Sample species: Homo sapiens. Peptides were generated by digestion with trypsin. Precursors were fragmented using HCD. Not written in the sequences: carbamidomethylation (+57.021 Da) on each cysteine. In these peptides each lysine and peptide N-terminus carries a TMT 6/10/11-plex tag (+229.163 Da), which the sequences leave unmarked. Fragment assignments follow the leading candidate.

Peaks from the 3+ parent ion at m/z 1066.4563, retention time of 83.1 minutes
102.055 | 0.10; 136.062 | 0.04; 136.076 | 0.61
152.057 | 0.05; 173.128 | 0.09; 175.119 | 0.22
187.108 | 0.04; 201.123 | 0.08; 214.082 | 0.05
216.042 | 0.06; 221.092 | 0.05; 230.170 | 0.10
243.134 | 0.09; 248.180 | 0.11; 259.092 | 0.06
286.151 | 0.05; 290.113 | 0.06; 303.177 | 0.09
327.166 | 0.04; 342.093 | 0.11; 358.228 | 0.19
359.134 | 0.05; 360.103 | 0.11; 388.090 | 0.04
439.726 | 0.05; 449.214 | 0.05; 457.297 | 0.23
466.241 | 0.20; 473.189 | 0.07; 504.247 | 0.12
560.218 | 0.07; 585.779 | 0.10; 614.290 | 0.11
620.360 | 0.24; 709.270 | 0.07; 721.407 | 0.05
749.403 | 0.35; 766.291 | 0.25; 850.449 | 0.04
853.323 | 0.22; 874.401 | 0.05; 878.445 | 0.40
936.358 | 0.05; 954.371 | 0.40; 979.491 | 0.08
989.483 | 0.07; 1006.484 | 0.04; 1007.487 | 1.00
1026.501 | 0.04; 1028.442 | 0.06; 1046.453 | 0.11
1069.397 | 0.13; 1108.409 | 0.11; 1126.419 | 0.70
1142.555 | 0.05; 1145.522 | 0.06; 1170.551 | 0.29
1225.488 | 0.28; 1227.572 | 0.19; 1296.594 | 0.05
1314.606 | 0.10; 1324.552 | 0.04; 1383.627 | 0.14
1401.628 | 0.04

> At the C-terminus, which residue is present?
It is arginine (R).

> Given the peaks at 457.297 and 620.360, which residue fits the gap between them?
With a residue mass of 163.063, tyrosine (Y) matches the gap of 163.063.

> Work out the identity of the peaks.
| m/z | ion |
|---|---|
| 1007.487 | b6 |
| 1126.419 | y9 |
| 136.076 | immonium Y |
| 878.445 | b5 |
| 954.371 | y7 |
| 749.403 | b4 |
| 1170.551 | b7 |
| 1225.488 | y10 |
| 766.291 | y5 |
| 620.360 | b3 |
| 457.297 | b2 |
| 853.323 | y6 |
| 175.119 | y1 |
| 466.241 | y3 |
| 1227.572 | b8 |
| 358.228 | b1 |
| 1383.627 | b10-H2O |
| 1069.397 | y8 |
| 360.103 | EDD internal |
| 342.093 | EDD-H2O internal |
| 1108.409 | y9-H2O |
| 1314.606 | b9 |
| 102.055 | immonium E |
| 230.170 | intact tag |
| 303.177 | y2 |
| 243.134 | LE internal |
| 173.128 | SL-CO internal |
| 201.123 | SL internal |
| 979.491 | a6 |
| 473.189 | LEDD internal |
| 709.270 | y4 |
| 989.483 | b6-H2O |
| 216.042 | immonium Y(ph) |
| 259.092 | EE internal |
| 449.214 | y3-NH3 |
| 1296.594 | b9-H2O |
| 1142.555 | a7 |
| 221.092 | YG internal |
| 721.407 | a4 |
| 286.151 | y2-NH3 |
| 936.358 | y7-H2O |
| 850.449 | a5 |
| 1401.628 | b10 |
| 1324.552 | y11 |
| 388.090 | SGY(+79.97) internal |

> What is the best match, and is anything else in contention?
QVYEEEYGSSLEDDVVGDTSGY(+79.97)YQR
Probability: 99%

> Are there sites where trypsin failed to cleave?
No missed cleavages.